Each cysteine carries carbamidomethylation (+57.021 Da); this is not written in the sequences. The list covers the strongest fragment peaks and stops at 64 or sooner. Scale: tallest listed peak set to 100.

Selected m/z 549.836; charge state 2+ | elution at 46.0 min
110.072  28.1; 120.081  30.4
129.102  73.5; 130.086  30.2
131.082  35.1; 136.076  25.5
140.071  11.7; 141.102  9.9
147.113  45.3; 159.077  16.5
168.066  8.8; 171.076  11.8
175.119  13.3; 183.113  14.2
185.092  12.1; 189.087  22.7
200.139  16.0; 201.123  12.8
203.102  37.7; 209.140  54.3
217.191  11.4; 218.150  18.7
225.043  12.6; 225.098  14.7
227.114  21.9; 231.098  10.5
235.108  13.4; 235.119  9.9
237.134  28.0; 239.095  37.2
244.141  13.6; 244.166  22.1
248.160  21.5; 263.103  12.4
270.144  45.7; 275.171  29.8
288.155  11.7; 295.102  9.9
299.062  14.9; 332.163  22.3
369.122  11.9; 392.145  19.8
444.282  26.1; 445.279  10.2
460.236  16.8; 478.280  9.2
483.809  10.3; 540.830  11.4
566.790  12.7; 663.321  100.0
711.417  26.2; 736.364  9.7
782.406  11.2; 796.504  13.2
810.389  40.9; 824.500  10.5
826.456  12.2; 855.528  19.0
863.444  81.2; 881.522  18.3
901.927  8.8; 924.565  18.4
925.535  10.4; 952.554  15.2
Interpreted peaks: 129.102 [y1-18] | 147.113 [y1] | 130.086 [y1-17] | 275.171 [y3] | 711.417 [b7] | 227.114 [b2-17] | 855.528 [y9] | 218.150 [y2] | 924.565 [a10] | 881.522 [b9] | 200.139 [y2-18] | 952.554 [b10] | 244.141 [b2] | 796.504 [a8] | 201.123 [y2-17] | 540.830 [prec-18^2+] | 824.500 [b8] | 445.279 [y5]
What it could be:
1) SRPSLLGIGAK (confidence 99%)
Elemental formula: C48H87N15O14
Calculated mass: 1097.6557 Da
Bonds covered: 6 of 10
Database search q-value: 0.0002
Protein's organism: Phaffia rhodozyma

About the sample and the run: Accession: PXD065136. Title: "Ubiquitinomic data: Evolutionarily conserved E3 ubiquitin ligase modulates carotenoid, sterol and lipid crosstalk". The sample originates from Phaffia rhodozyma. The sample: strain: CBS 6938; material: cells; time: 12 h culture; extract: K-ε-GG ubiquitin remnant peptide enrichment. The peptides come from proteins digested with trypsin. The mass spectrometer used was Q Exactive HF-X, with HCD as the fragmentation method.